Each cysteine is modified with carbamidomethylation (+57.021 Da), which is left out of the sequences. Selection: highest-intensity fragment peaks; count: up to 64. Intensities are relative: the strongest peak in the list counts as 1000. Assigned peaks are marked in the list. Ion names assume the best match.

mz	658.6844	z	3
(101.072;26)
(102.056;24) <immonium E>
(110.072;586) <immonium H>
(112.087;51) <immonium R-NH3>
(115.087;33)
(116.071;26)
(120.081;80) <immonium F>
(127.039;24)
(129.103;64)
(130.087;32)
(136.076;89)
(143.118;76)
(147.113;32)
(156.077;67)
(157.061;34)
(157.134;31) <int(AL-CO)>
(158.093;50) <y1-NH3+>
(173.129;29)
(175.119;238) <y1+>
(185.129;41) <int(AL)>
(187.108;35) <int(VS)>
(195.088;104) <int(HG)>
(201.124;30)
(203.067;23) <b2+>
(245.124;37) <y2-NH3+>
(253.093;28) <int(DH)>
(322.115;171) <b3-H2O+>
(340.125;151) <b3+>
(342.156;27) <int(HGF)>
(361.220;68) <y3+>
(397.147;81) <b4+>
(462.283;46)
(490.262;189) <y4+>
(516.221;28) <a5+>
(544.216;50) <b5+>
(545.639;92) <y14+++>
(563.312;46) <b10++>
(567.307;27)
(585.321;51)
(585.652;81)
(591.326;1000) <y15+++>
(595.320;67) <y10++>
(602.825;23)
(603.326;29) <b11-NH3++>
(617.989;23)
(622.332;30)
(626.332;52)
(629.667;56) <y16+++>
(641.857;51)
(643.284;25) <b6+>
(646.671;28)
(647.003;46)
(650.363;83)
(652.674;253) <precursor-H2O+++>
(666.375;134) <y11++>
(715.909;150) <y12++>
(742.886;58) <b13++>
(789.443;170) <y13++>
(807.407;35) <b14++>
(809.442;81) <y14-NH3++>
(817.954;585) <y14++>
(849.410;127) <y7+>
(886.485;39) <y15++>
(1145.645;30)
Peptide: SDHGFVK(+14.02)ALRPFDEVSR
Estimated probability: 90%
Modifications: methylation on K7 | Monoisotopic mass: 1973.0119 Da | Matched intensity: 82% | Bond coverage: 11 of 16 | Residues the ladder does not order: A8-R10, P11-D13, V15-S16

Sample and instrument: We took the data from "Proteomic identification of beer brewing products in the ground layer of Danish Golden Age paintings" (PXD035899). Sample details: material: painting ground layer (canvas). Enzymatic digestion was performed using trypsin. Fragmentation was carried out by HCD, with Q Exactive HF as the instrument.